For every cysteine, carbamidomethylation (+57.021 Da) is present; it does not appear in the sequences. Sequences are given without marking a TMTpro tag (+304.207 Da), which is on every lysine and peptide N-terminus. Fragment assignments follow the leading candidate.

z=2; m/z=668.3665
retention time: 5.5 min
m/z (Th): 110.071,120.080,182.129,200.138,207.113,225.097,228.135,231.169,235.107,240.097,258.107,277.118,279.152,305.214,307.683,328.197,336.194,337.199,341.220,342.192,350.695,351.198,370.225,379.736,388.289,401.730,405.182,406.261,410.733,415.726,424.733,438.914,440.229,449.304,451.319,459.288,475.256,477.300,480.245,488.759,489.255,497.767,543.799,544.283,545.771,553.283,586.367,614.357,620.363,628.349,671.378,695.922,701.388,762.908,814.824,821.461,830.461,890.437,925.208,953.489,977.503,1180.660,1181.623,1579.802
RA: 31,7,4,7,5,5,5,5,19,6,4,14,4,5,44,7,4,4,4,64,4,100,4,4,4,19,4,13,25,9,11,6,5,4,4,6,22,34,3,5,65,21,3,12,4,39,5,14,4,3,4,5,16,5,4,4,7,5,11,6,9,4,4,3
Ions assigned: 231.169 -> y2; 406.261 -> b1; 477.300 -> b2; 614.357 -> b3; 701.388 -> b4; 351.198 -> b4^2; 424.733 -> b5^2; 977.503 -> b6; 489.255 -> b6^2; 553.283 -> b7^2; 341.220 -> y3-18; 459.288 -> b2-18; 342.192 -> b4-18^2; 415.726 -> b5-18^2; 480.245 -> b6-18^2; 544.283 -> b7-18^2; 449.304 -> a2; 586.367 -> a3; 200.138 -> internal QV-28; 207.113 -> internal SF-28; 225.097 -> internal HS; 228.135 -> internal QV; 235.107 -> internal SF; 240.097 -> internal EQ-18; 258.107 -> internal EQ; 277.118 -> internal FE; 110.071 -> Imm-H; 120.080 -> Imm-F; 305.214 -> whole tag
Suggested sequence: TAHSFEQVL
How sure: 99%
PTMs: only the fixed ones; Chemical formula: C54[13C]7H95N13[15N]2O18; Precursor error: +2.2 ppm; Bonds covered: 7 of 8; Cleavage: one end was not made by the enzyme

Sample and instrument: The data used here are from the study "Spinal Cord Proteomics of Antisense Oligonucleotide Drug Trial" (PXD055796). Origin (species): Homo sapiens. enzyme=trypsin. Fragment spectra were generated by HCD and measured on Orbitrap Astral.